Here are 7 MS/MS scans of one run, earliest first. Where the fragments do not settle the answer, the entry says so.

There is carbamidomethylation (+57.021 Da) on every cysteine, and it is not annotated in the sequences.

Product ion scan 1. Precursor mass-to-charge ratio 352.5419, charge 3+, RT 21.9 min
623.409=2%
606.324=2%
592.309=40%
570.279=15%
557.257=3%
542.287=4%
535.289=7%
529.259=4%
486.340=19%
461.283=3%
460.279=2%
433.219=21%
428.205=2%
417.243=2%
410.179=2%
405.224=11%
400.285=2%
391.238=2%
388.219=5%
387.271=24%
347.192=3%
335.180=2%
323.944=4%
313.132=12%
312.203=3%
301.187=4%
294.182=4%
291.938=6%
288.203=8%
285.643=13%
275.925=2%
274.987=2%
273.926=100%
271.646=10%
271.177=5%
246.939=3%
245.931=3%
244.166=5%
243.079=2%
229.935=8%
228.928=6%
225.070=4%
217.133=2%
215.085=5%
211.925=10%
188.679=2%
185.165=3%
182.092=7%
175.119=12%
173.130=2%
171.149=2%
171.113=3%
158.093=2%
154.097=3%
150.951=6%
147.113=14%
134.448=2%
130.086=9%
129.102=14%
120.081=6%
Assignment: (ac)-RYAHVVLR
Posterior probability: 80%
Measured neutral mass: 1054.604 Da
Ion assignments:
623.409=2% (unassigned)
606.324=2% (unassigned)
592.309=40% (unassigned)
570.279=15% (b4)
557.257=3% (unassigned)
542.287=4% (a4)
535.289=7% (unassigned)
529.259=4% (unassigned)
486.340=19% (y4)
461.283=3% (unassigned)
460.279=2% (unassigned)
433.219=21% (b3)
428.205=2% (unassigned)
417.243=2% (unassigned)
410.179=2% (unassigned)
405.224=11% (a3)
400.285=2% (unassigned)
391.238=2% (unassigned)
388.219=5% (unassigned)
387.271=24% (y3)
347.192=3% (unassigned)
335.180=2% (b5++)
323.944=4% (unassigned)
313.132=12% (unassigned)
312.203=3% (y5++)
301.187=4% (unassigned)
294.182=4% (unassigned)
291.938=6% (unassigned)
288.203=8% (y2)
285.643=13% (b4++)
275.925=2% (unassigned)
274.987=2% (unassigned)
273.926=100% (unassigned)
271.646=10% (unassigned)
271.177=5% (y2-NH3)
246.939=3% (unassigned)
245.931=3% (unassigned)
244.166=5% (unassigned)
243.079=2% (unassigned)
229.935=8% (unassigned)
228.928=6% (unassigned)
225.070=4% (unassigned)
217.133=2% (unassigned)
215.085=5% (unassigned)
211.925=10% (unassigned)
188.679=2% (unassigned)
185.165=3% (unassigned)
182.092=7% (unassigned)
175.119=12% (y1)
173.130=2% (unassigned)
171.149=2% (unassigned)
171.113=3% (unassigned)
158.093=2% (y1-NH3)
154.097=3% (unassigned)
150.951=6% (unassigned)
147.113=14% (unassigned)
134.448=2% (unassigned)
130.086=9% (unassigned)
129.102=14% (unassigned)
120.081=6% (unassigned)

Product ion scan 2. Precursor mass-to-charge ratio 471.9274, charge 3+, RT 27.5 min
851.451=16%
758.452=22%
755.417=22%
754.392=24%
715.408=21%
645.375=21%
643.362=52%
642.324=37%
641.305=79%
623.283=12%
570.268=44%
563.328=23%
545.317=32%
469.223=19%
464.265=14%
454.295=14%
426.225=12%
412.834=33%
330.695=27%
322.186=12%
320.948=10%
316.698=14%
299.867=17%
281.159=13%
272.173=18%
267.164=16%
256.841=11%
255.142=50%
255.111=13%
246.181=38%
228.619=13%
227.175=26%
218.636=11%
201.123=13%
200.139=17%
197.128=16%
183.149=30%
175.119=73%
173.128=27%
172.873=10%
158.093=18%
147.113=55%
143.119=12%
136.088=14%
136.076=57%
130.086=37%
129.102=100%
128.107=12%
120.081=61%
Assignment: no reliable match
Measured neutral mass: 1412.760 Da

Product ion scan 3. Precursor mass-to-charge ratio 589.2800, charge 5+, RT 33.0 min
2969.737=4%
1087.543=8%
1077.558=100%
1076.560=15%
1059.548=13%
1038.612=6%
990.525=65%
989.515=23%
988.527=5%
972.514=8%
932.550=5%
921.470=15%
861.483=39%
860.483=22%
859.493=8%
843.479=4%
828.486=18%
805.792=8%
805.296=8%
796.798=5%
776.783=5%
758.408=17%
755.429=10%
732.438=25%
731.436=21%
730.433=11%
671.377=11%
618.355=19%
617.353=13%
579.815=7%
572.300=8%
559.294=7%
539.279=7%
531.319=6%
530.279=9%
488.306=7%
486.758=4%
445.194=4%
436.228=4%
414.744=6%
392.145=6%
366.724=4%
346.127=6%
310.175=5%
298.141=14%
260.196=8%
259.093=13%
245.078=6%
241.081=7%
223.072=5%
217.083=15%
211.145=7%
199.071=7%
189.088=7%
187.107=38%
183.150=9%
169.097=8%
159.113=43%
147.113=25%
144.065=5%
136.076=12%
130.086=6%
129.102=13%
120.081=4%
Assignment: GGSAHGDDDDDGPHFEPVVPLPDKIEVK
Posterior probability: 60%
Measured neutral mass: 2941.364 Da
Ion assignments:
2969.737=4% (unassigned)
1087.543=8% (unassigned)
1077.558=100% (unassigned)
1076.560=15% (unassigned)
1059.548=13% (unassigned)
1038.612=6% (y9)
990.525=65% (unassigned)
989.515=23% (unassigned)
988.527=5% (unassigned)
972.514=8% (unassigned)
932.550=5% (unassigned)
921.470=15% (unassigned)
861.483=39% (unassigned)
860.483=22% (unassigned)
859.493=8% (unassigned)
843.479=4% (unassigned)
828.486=18% (y7)
805.792=8% (b16++ 13C)
805.296=8% (b16++)
796.798=5% (unassigned)
776.783=5% (unassigned)
758.408=17% (unassigned)
755.429=10% (unassigned)
732.438=25% (unassigned)
731.436=21% (y6)
730.433=11% (unassigned)
671.377=11% (unassigned)
618.355=19% (unassigned)
617.353=13% (unassigned)
579.815=7% (unassigned)
572.300=8% (unassigned)
559.294=7% (unassigned)
539.279=7% (unassigned)
531.319=6% (unassigned)
530.279=9% (unassigned)
488.306=7% (y4)
486.758=4% (unassigned)
445.194=4% (unassigned)
436.228=4% (unassigned)
414.744=6% (y7++)
392.145=6% (unassigned)
366.724=4% (unassigned)
346.127=6% (unassigned)
310.175=5% (unassigned)
298.141=14% (unassigned)
260.196=8% (unassigned)
259.093=13% (unassigned)
245.078=6% (unassigned)
241.081=7% (unassigned)
223.072=5% (unassigned)
217.083=15% (unassigned)
211.145=7% (unassigned)
199.071=7% (unassigned)
189.088=7% (unassigned)
187.107=38% (unassigned)
183.150=9% (unassigned)
169.097=8% (unassigned)
159.113=43% (unassigned)
147.113=25% (y1)
144.065=5% (unassigned)
136.076=12% (unassigned)
130.086=6% (y1-NH3)
129.102=13% (y1-H2O)
120.081=4% (immonium F)

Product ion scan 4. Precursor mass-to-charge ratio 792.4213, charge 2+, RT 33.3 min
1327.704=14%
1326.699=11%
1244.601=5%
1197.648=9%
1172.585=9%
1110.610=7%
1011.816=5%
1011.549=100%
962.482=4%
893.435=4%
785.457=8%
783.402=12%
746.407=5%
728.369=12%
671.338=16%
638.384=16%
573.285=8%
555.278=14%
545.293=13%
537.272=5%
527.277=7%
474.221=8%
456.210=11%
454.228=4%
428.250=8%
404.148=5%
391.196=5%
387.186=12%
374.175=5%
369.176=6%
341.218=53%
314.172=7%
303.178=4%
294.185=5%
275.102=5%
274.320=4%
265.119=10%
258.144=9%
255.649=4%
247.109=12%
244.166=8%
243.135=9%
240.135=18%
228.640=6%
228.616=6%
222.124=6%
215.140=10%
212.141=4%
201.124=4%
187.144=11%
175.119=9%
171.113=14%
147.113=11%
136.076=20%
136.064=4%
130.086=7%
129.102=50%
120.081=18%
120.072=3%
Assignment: (ac)-SKESVPEFPLSPPK
Posterior probability: 90%
Protein: Stathmin (STMN1, P16949) | Location: 28-41 | Measured neutral mass: 1582.828 Da | Order not shown by the fragments: S1-K2, P6-E7, P9-L10
Ion assignments:
1327.704=14% (y12 13C)
1326.699=11% (y12)
1244.601=5% (unassigned)
1197.648=9% (y11)
1172.585=9% (unassigned)
1110.610=7% (y10)
1011.816=5% (unassigned)
1011.549=100% (y9)
962.482=4% (unassigned)
893.435=4% (unassigned)
785.457=8% (y7)
783.402=12% (precursor-H2O++)
746.407=5% (unassigned)
728.369=12% (unassigned)
671.338=16% (internal PEFPLS)
638.384=16% (y6)
573.285=8% (b5)
555.278=14% (b5-H2O)
545.293=13% (a5)
537.272=5% (unassigned)
527.277=7% (unassigned)
474.221=8% (b4)
456.210=11% (b4-H2O)
454.228=4% (unassigned)
428.250=8% (y4)
404.148=5% (unassigned)
391.196=5% (b7-H2O++)
387.186=12% (b3)
374.175=5% (unassigned)
369.176=6% (b3-H2O)
341.218=53% (y3)
314.172=7% (unassigned)
303.178=4% (unassigned)
294.185=5% (unassigned)
275.102=5% (unassigned)
274.320=4% (unassigned)
265.119=10% (unassigned)
258.144=9% (b2)
255.649=4% (unassigned)
247.109=12% (unassigned)
244.166=8% (y2)
243.135=9% (unassigned)
240.135=18% (b2-H2O)
228.640=6% (unassigned)
228.616=6% (unassigned)
222.124=6% (unassigned)
215.140=10% (unassigned)
212.141=4% (unassigned)
201.124=4% (internal LS)
187.144=11% (unassigned)
175.119=9% (unassigned)
171.113=14% (unassigned)
147.113=11% (y1)
136.076=20% (unassigned)
136.064=4% (unassigned)
130.086=7% (y1-NH3)
129.102=50% (y1-H2O)
120.081=18% (immonium F)
120.072=3% (unassigned)

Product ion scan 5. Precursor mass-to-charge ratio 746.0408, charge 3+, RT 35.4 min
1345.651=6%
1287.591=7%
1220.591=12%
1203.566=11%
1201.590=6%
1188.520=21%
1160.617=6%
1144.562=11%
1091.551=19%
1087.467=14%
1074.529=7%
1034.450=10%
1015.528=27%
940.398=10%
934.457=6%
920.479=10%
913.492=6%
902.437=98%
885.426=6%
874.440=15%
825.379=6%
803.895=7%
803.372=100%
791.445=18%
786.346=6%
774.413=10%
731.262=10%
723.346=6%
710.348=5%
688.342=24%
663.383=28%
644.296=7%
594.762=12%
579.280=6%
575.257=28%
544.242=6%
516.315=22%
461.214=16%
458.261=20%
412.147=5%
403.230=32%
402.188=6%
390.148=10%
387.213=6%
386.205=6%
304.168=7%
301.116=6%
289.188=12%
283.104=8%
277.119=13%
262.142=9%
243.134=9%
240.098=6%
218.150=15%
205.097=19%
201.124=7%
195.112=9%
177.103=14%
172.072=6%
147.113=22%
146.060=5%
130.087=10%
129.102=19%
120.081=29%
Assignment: NMRMIQIQENM(ox)AEQKNIK isolated at M+1
Posterior probability: 70%
Measured neutral mass: 2235.101 Da (M+1 peak)
Ion assignments:
1345.651=6% (unassigned)
1287.591=7% (unassigned)
1220.591=12% (y10)
1203.566=11% (y10-NH3)
1201.590=6% (unassigned)
1188.520=21% (unassigned)
1160.617=6% (unassigned)
1144.562=11% (b9)
1091.551=19% (y9)
1087.467=14% (unassigned)
1074.529=7% (y9-NH3)
1034.450=10% (unassigned)
1015.528=27% (b8)
940.398=10% (unassigned)
934.457=6% (unassigned)
920.479=10% (unassigned)
913.492=6% (unassigned)
902.437=98% (unassigned)
885.426=6% (unassigned)
874.440=15% (unassigned)
825.379=6% (unassigned)
803.895=7% (unassigned)
803.372=100% (b13++)
791.445=18% (unassigned)
786.346=6% (unassigned)
774.413=10% (unassigned)
731.262=10% (unassigned)
723.346=6% (unassigned)
710.348=5% (unassigned)
688.342=24% (unassigned)
663.383=28% (unassigned)
644.296=7% (unassigned)
594.762=12% (unassigned)
579.280=6% (unassigned)
575.257=28% (unassigned)
544.242=6% (unassigned)
516.315=22% (unassigned)
461.214=16% (unassigned)
458.261=20% (unassigned)
412.147=5% (unassigned)
403.230=32% (unassigned)
402.188=6% (b3)
390.148=10% (unassigned)
387.213=6% (unassigned)
386.205=6% (internal EQK)
304.168=7% (unassigned)
301.116=6% (unassigned)
289.188=12% (unassigned)
283.104=8% (unassigned)
277.119=13% (unassigned)
262.142=9% (unassigned)
243.134=9% (unassigned)
240.098=6% (unassigned)
218.150=15% (unassigned)
205.097=19% (unassigned)
201.124=7% (unassigned)
195.112=9% (unassigned)
177.103=14% (unassigned)
172.072=6% (unassigned)
147.113=22% (y1)
146.060=5% (unassigned)
130.087=10% (y1-NH3)
129.102=19% (y1-H2O)
120.081=29% (unassigned)

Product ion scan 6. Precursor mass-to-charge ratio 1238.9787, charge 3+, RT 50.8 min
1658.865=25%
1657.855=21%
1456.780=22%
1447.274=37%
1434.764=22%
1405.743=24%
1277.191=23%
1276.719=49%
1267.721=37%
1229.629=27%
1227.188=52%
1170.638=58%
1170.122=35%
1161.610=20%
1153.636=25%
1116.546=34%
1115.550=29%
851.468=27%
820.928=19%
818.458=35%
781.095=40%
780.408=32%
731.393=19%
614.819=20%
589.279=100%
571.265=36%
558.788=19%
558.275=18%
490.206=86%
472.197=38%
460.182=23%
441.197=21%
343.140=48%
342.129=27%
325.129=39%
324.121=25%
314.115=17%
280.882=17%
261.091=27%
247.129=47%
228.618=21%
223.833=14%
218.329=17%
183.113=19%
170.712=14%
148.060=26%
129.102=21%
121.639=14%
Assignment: (ac)-YHFVPGTTAVLTQTVKPLTLELVEETVQAMEVE
Posterior probability: 35%
Measured neutral mass: 3713.914 Da
Ion assignments:
1658.865=25% (b15 13C)
1657.855=21% (b15)
1456.780=22% (unassigned)
1447.274=37% (b26-NH3++)
1434.764=22% (unassigned)
1405.743=24% (unassigned)
1277.191=23% (unassigned)
1276.719=49% (unassigned)
1267.721=37% (unassigned)
1229.629=27% (unassigned)
1227.188=52% (unassigned)
1170.638=58% (unassigned)
1170.122=35% (b21++)
1161.610=20% (b21-NH3++)
1153.636=25% (unassigned)
1116.546=34% (b10 13C)
1115.550=29% (b10)
851.468=27% (unassigned)
820.928=19% (unassigned)
818.458=35% (unassigned)
781.095=40% (unassigned)
780.408=32% (unassigned)
731.393=19% (unassigned)
614.819=20% (b11++)
589.279=100% (b4)
571.265=36% (b4-H2O)
558.788=19% (unassigned)
558.275=18% (b10++)
490.206=86% (b3)
472.197=38% (b3-H2O)
460.182=23% (internal QAME)
441.197=21% (unassigned)
343.140=48% (b2)
342.129=27% (unassigned)
325.129=39% (b2-H2O)
324.121=25% (unassigned)
314.115=17% (unassigned)
280.882=17% (unassigned)
261.091=27% (internal ME)
247.129=47% (y2)
228.618=21% (unassigned)
223.833=14% (unassigned)
218.329=17% (unassigned)
183.113=19% (unassigned)
170.712=14% (unassigned)
148.060=26% (y1)
129.102=21% (unassigned)
121.639=14% (unassigned)

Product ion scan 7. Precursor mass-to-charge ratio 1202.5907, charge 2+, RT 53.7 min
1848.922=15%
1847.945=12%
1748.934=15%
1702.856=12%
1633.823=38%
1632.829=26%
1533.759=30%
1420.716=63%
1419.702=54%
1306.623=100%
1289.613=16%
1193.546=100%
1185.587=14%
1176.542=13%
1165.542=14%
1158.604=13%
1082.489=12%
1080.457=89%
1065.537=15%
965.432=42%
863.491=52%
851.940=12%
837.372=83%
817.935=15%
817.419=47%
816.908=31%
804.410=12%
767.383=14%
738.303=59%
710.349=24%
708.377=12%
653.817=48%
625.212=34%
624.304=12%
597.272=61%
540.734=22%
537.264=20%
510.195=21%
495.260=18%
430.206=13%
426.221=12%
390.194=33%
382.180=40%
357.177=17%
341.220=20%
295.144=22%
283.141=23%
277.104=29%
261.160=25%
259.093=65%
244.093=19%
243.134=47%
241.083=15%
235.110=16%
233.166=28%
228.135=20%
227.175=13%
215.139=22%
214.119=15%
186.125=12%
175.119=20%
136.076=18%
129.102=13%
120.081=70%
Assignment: DEHQDLVQDILLNVSFFLEE isolated at M+1
Posterior probability: 99%
Protein: AFG2-interacting ribosome maturation factor (AIRIM, Q9NX04) | Location: 184-203 | Measured neutral mass: 2403.167 Da (M+1 peak) | Order not shown by the fragments: D1-Q4, S15-F16
Ion assignments:
1848.922=15% (b16-H2O)
1847.945=12% (unassigned)
1748.934=15% (unassigned)
1702.856=12% (b15-NH3)
1633.823=38% (b14 13C)
1632.829=26% (b14)
1533.759=30% (b13)
1420.716=63% (y12-H2O)
1419.702=54% (b12)
1306.623=100% (b11)
1289.613=16% (b11-NH3)
1193.546=100% (b10)
1185.587=14% (unassigned)
1176.542=13% (unassigned)
1165.542=14% (a10)
1158.604=13% (unassigned)
1082.489=12% (unassigned)
1080.457=89% (b9)
1065.537=15% (unassigned)
965.432=42% (b8)
863.491=52% (unassigned)
851.940=12% (unassigned)
837.372=83% (b7)
817.935=15% (unassigned)
817.419=47% (unassigned)
816.908=31% (b14++)
804.410=12% (unassigned)
767.383=14% (b13++)
738.303=59% (b6)
710.349=24% (b12++)
708.377=12% (unassigned)
653.817=48% (b11++)
625.212=34% (b5)
624.304=12% (unassigned)
597.272=61% (b10++)
540.734=22% (unassigned)
537.264=20% (y4)
510.195=21% (b4)
495.260=18% (internal SFFL)
430.206=13% (unassigned)
426.221=12% (unassigned)
390.194=33% (y3)
382.180=40% (unassigned)
357.177=17% (internal QDL)
341.220=20% (internal LVQ)
295.144=22% (internal FF)
283.141=23% (unassigned)
277.104=29% (y2)
261.160=25% (internal FL)
259.093=65% (y2-H2O)
244.093=19% (internal QD)
243.134=47% (internal LE)
241.083=15% (unassigned)
235.110=16% (internal SF)
233.166=28% (internal FL-CO)
228.135=20% (internal VQ)
227.175=13% (internal IL)
215.139=22% (internal LE-CO)
214.119=15% (internal NV)
186.125=12% (internal NV-CO)
175.119=20% (unassigned)
136.076=18% (unassigned)
129.102=13% (unassigned)
120.081=70% (immonium F)

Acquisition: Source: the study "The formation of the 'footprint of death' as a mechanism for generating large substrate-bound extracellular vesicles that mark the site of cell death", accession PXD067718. The specimen is from Homo sapiens. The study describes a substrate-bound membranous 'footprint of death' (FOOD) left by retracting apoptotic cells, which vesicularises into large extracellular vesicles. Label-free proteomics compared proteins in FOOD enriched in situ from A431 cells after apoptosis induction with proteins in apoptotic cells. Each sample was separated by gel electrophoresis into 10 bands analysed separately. The sample: strain: A431; treatment: BH3-mimetic cocktail (ABT-737 plus S63845); dose: 2.5 µM ABT-737, 0.5 µM S63845. Proteins were subjected to digestion with trypsin. Instrument: Orbitrap Eclipse (fragmentation by HCD).